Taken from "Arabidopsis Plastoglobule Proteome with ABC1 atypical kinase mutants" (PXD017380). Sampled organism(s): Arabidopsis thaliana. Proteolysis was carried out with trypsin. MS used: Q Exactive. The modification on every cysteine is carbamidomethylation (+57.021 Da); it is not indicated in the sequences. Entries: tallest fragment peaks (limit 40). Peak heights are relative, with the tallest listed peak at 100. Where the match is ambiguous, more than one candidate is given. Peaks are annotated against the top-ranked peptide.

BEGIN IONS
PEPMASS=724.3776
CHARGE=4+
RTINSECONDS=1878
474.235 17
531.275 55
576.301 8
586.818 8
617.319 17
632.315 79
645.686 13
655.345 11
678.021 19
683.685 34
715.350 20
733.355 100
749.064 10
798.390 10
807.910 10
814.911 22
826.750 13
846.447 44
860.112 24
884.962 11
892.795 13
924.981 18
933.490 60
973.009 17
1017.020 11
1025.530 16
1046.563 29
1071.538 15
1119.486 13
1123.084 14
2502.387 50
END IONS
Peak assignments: 474.235 (y5+) | 632.315 (y7+) | 733.355 (y8+) | 846.447 (y9+) | 933.490 (y10+) | 1046.563 (y11+) | 826.750 (y24+++) | 892.795 (y26+++) | 924.981 (b17++) | 683.685 (b19+++) | 715.350 (y8-H2O+) | 973.009 (b18-NH3++) | 1123.084 (b21-H2O++)
Ranked matches: {"AFVVHELKDDLGKGGH(ox)ELSLTTGNAGGR": 0.15, "AFVVH(ox)ELKDDLGKGGHELSLTTGNAGGR": 0.15}
Precursor neutral mass: 2893.481 Da